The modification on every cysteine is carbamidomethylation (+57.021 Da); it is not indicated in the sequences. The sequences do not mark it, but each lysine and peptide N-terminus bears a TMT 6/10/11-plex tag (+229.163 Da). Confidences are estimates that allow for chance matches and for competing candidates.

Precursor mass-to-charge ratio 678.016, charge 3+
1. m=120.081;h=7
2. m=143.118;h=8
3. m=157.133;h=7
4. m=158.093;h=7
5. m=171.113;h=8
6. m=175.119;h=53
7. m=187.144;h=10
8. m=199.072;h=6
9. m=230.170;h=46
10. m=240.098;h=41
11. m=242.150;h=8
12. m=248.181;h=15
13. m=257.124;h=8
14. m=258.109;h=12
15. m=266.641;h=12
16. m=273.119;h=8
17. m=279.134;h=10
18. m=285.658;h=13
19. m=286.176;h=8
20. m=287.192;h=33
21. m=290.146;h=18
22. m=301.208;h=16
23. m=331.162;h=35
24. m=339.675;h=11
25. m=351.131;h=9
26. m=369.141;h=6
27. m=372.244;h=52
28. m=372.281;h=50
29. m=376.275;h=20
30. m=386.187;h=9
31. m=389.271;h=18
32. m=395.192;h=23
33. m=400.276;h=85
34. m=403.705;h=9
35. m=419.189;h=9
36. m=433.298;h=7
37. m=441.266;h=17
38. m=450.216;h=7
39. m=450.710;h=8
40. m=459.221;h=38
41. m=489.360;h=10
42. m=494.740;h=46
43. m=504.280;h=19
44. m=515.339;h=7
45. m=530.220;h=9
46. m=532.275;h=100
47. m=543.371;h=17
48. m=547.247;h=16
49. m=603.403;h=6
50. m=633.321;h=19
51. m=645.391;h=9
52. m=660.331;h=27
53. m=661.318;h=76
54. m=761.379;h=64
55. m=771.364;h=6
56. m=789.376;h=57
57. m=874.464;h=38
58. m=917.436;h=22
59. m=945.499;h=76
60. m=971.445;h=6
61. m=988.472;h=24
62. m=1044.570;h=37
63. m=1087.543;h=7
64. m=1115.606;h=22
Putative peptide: AACEQQAVALTLQEDR
Estimated probability: 0.99
Molecular formula: C81[13C]4H143N24[15N]O30S
Theoretical neutral mass: 2031.0258 Da
Bond coverage: 15 of 15
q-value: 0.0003
Source protein: Protein PAXX (PAXX, Q9BUH6)
Residues: 78-93
Species: Homo sapiens
Order not shown by the fragments: none
Peak identities: 175.119 (y1 +R), 290.146 (y2 +D), 419.189 (y3 +E), 547.247 (y4 +Q), 660.331 (y5 +L), 761.379 (y6 +T), 874.464 (y7 +L), 945.499 (y8 +A), 1044.570 (y9 +V), 1115.606 (y10 +A), 301.208 (b1 +A), 372.244 (b2 +A), 532.275 (b3 +C), 661.318 (b4 +E), 789.376 (b5 +Q), 917.436 (b6 +Q), 988.472 (b7 +A), 1087.543 (b8 +V), 158.093 (y1-NH3), 273.119 (y2-NH3), 530.220 (y4-NH3), 771.364 (b5-H2O), 971.445 (b7-NH3), 504.280 (a3), 633.321 (a4), 143.118 (int AV-CO), 171.113 (int AV), 240.098 (int EQ-H2O), 242.150 (int LQ), 257.124 (int QQ), 258.109 (int EQ), 286.176 (int ALT), 230.170 (cleaved tag)

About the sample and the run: The sample was sourced from Homo sapiens. Recorded for this sample: material: lung tissue; clinical group: never-smoker lung adenocarcinoma without EGFR or ALK alteration; extract: tryptic peptides, high-pH reversed-phase fraction, global proteome; fraction: 18. Digestion: trypsin. How were the spectra acquired? On Q Exactive, using HCD.